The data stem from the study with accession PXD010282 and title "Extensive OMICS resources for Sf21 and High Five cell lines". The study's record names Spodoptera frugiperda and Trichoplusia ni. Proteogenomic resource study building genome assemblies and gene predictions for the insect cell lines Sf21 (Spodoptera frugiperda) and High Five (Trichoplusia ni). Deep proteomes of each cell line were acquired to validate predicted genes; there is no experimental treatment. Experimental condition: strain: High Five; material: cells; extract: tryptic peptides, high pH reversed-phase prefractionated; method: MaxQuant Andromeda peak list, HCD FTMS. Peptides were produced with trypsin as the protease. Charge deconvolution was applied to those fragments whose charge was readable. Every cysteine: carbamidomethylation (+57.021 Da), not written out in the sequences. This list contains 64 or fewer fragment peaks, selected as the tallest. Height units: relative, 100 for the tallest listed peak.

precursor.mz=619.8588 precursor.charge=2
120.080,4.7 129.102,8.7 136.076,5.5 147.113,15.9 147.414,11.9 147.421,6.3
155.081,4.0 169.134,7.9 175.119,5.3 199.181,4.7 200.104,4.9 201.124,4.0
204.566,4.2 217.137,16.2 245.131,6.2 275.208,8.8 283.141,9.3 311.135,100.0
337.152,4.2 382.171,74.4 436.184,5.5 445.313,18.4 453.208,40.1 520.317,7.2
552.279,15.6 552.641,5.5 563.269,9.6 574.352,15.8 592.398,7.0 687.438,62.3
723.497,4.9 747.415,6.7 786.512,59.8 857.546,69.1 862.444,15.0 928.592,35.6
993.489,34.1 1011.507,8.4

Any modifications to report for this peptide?
Yes (cyclisation to pyroglutamate on the N-terminus).

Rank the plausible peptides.
#1 [-17.0265]-QAQAAVLEGIKK: confident

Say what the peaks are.
m/z 147.11: y1
m/z 275.21: y2
m/z 445.31: y4
m/z 574.35: y5
m/z 687.44: y6
m/z 786.51: y7
m/z 857.55: y8
m/z 928.59: y9
m/z 311.14: b3
m/z 382.17: b4
m/z 453.21: b5
m/z 552.28: b6
m/z 129.10: y1-H2O
m/z 520.32: y10-NH3 2+
m/z 436.18: b5-NH3
m/z 155.08: a2
m/z 283.14: a3
m/z 200.10: AQ internal

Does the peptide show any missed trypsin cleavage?
Cleavage was missed after K11, for a total of 1.

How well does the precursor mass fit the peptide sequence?
Computed m/z 619.8588, giving 0.0 ppm error.

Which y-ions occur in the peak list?
y1, y2, y4, y5, y6, y7, y8 and y9.

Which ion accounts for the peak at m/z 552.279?
Identity of m/z 552.279: b6 - the first 6 residues (QAQAAV), charge 1+.